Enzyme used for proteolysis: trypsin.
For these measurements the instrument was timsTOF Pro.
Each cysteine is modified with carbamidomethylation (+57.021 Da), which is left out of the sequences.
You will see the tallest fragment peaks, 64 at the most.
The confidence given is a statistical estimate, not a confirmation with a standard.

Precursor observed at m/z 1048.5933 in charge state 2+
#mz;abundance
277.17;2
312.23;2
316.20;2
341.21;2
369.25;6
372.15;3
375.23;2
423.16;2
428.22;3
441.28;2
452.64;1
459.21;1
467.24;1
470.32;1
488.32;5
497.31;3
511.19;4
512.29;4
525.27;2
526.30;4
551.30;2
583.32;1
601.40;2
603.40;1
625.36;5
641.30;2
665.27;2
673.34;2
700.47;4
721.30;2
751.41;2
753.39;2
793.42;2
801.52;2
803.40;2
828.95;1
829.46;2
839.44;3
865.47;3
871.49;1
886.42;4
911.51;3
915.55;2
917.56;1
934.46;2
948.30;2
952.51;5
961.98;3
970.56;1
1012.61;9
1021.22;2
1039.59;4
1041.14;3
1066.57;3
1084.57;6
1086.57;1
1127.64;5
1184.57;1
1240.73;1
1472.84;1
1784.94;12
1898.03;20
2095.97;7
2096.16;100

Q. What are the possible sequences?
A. {"VVIGAGQGSSIDPNTVLLVTR": 0.90}

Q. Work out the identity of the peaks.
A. [(488.32, "y4"), (601.40, "y5"), (700.47, "y6"), (801.52, "y7"), (915.55, "y8"), (1012.61, "y9"), (1127.64, "y10"), (828.95, "y16(2+)"), (1784.94, "y18"), (1898.03, "y19"), (312.23, "b3"), (369.25, "b4"), (497.31, "b6"), (625.36, "b7"), (1084.57, "b12"), (751.41, "b9-18"), (952.51, "b11-17"), (1039.59, "parent-18(2+)"), (2096.16, "parent"), (829.46, "y16(2+)+i")]

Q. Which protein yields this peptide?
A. Uncharacterized protein (Amuc_1230, B2URH0), residues 202 to 222.

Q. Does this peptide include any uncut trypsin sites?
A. None.

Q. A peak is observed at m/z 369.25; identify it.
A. Identity of m/z 369.25: b4 - the first 4 residues (VVIG), charge 1+.

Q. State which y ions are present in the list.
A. y4, y5, y6, y7, y8, y9, y10, y16, y18 and y19.